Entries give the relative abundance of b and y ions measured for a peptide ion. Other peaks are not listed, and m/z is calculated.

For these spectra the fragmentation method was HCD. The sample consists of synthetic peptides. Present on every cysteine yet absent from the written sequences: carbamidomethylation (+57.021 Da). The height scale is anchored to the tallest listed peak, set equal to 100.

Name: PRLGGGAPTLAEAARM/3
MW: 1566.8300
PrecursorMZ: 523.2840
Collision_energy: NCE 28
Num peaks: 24
150.058 11 y1
305.177 9 b7 2+
306.159 5 y2
324.660 4 y6 2+
353.703 15 b8 2+
377.197 18 y3
404.227 31 b9 2+
448.234 47 y4
460.769 28 b10 2+
480.253 31 y9 2+
496.288 14 b11 2+
538.310 6 b6
560.809 10 b12 2+
577.276 80 y5
596.328 4 b13 2+
609.347 79 b7
648.313 100 y6
709.897 6 b15 2+
761.397 28 y7
807.447 38 b9
862.445 13 y8
920.531 11 b10
959.498 3 y9
991.568 5 b11

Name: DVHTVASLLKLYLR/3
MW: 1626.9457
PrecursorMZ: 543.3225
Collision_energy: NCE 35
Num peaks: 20
175.119 60 y1
288.203 15 y2
346.726 30 y5 2+
352.162 25 b3
403.268 15 y6 2+
451.266 55 y3
453.209 10 b4
503.326 10 y8 2+
538.845 25 y9 2+
552.278 10 b5
564.350 100 y4
589.351 10 b11 2+
623.315 15 b6
638.903 50 y11 2+
692.445 50 y5
707.432 20 y12 2+
710.347 15 b7
805.529 15 y6
823.431 5 b8
1076.683 5 y9

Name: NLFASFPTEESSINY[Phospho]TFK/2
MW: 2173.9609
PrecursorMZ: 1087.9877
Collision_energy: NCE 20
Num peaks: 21
228.134 4 b2
375.203 16 b3
395.229 4 y3
446.240 15 b4
533.272 11 b5
680.340 26 b6
748.321 9 y12 2+
752.302 10 y5
821.855 10 y13 2+
865.386 5 y6
900.890 11 y15 2+
952.418 5 y7
974.424 42 y16 2+
1039.450 14 y8
1136.526 4 b10
1168.492 9 y9
1398.583 3 y11
1495.635 100 y12
1642.704 14 y13
1729.736 15 y14
1800.773 3 y15

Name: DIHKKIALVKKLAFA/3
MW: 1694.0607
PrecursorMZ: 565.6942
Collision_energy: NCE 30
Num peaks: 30
229.118 15 b2
237.123 77 y2
366.177 77 b3
368.229 23 b6 2+
388.755 15 y7 2+
403.748 38 b7 2+
445.297 23 y8 2+
460.290 100 b8 2+
480.816 23 y9 2+
494.272 31 b4
509.824 54 b9 2+
537.358 15 y10 2+
549.340 31 y5
573.872 8 b10 2+
601.405 38 y11 2+
622.367 15 b5
637.919 8 b11 2+
665.453 85 y12 2+
677.434 77 y6
694.461 23 b12 2+
729.980 62 b13 2+
733.982 62 y13 2+
735.451 15 b6
776.503 46 y7
790.524 8 y14 2+
803.514 15 b14 2+
806.488 15 b7
889.587 15 y8
919.572 15 b8
960.624 8 y9

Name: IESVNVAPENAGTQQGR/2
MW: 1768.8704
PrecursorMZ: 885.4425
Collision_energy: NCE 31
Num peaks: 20
232.140 2 y2
243.134 10 b2
330.166 8 b3
360.199 1 y3
429.234 1 b4
488.258 2 y4
529.255 7 y10 2+
543.277 4 b5
589.305 1 y5
642.346 5 b6
646.327 6 y6
713.383 3 b7
717.364 4 y7
831.407 6 y8
960.449 2 y9
1057.502 100 y10
1128.539 66 y11
1227.608 13 y12
1341.651 18 y13
1527.751 2 y15

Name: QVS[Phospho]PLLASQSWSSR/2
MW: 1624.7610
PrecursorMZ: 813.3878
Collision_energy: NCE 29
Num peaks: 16
175.119 10 y1
228.134 8 b2
349.183 19 y3
395.133 14 b3
535.262 8 y4
605.269 7 b5
616.325 10 y11 2+
622.294 12 y5
718.354 5 b6
750.353 10 y6
837.385 51 y7
908.422 100 y8
1021.506 48 y9
1134.590 5 y10
1231.643 29 y11
1398.641 4 y12

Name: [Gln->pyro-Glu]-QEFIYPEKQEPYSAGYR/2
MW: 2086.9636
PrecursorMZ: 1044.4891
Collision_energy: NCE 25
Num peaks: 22
175.119 7 y1
388.150 23 b3
395.204 7 y3
466.241 5 y4
501.234 83 b4
553.273 6 y5
599.796 9 y10 2+
664.298 21 b5
712.844 100 y12 2+
716.336 2 y6
794.376 54 y13 2+
813.389 44 y7
850.918 8 y14 2+
924.452 9 y15 2+
942.432 22 y8
1070.490 27 y9
1146.547 5 b9
1198.585 16 y10
1275.589 12 b10
1327.628 5 y11
1424.680 70 y12
1587.744 10 y13

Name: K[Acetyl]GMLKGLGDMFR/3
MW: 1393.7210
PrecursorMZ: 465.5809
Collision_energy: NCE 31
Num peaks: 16
175.119 10 y1
228.134 60 b2
322.187 8 y2
359.175 44 b3
453.228 48 y3
462.242 35 y8 2+
472.259 7 b4
568.255 10 y4
584.304 9 y10 2+
600.354 9 b5
612.815 56 y11 2+
625.276 100 y5
657.375 21 b6
738.360 9 y6
795.382 96 y7
923.477 23 y8

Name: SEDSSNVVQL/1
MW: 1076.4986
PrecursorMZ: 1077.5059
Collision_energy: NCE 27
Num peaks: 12
217.082 2 b2
260.160 9 y2
332.109 6 b3
359.229 5 y3
419.141 7 b4
458.297 2 y4
506.173 3 b5
572.340 3 y5
620.216 18 b6
719.284 100 b7
818.353 36 b8
946.411 12 b9

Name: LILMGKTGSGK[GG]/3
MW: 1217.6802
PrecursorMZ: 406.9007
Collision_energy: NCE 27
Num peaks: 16
131.081 1 y1 2+
227.175 63 b2
261.156 13 y1
318.177 10 y2
340.259 8 b3
346.190 11 y6 2+
374.701 7 y7 2+
405.209 7 y3
440.221 30 y8 2+
462.231 7 y4
496.763 23 y9 2+
563.278 14 y5
691.373 48 y6
748.395 100 y7
879.435 44 y8
992.519 3 y9

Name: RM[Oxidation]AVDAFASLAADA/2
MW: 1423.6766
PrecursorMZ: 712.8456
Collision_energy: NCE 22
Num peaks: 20
205.082 7 y2
276.119 7 y3
347.156 11 y4
439.713 4 b8 2+
460.240 2 y5
483.229 18 b9 2+
539.771 30 b10 2+
547.272 5 y6
575.290 100 b11 2+
610.808 29 b12 2+
618.309 4 y7
660.313 3 b6
668.322 26 b13 2+
765.378 2 y8
807.382 8 b7
878.419 13 b8
965.451 13 b9
1078.535 15 b10
1149.572 8 b11
1220.609 3 b12

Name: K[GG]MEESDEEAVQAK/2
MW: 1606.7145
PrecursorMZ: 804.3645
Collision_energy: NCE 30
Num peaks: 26
147.113 11 y1
218.150 27 y2
346.208 42 y3
374.186 40 b2
445.277 22 y4
503.228 37 b3
516.314 23 y5
546.711 6 b8 2+
582.230 6 b9 2+
632.271 16 b4
645.357 12 y6
719.303 5 b5
731.312 2 b12 2+
774.399 18 y7
834.330 7 b6
889.426 18 y8
963.372 7 b7
976.458 51 y9
1092.415 8 b8
1105.501 44 y10
1163.452 19 b9
1234.543 100 y11
1262.521 13 b10
1365.584 33 y12
1390.579 5 b11
1461.616 2 b12

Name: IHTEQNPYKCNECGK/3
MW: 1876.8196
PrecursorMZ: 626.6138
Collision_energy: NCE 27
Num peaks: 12
251.150 39 b2
352.198 3 b3
364.165 3 y3
578.250 7 y9 2+
699.300 3 y11 2+
723.342 6 b6
763.822 10 y12 2+
767.281 8 y6
814.346 100 y13 2+
882.875 5 y14 2+
895.376 5 y7
1155.492 3 y9

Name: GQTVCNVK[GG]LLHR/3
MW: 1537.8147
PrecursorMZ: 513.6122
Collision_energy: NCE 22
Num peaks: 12
175.119 2 y1
186.087 18 b2
287.135 4 b3
312.178 2 y2
390.746 2 y5 2+
425.262 2 y3
497.301 1 y7 2+
538.346 4 y4
577.317 22 y8 2+
626.851 25 y9 2+
677.375 100 y10 2+
780.484 2 y5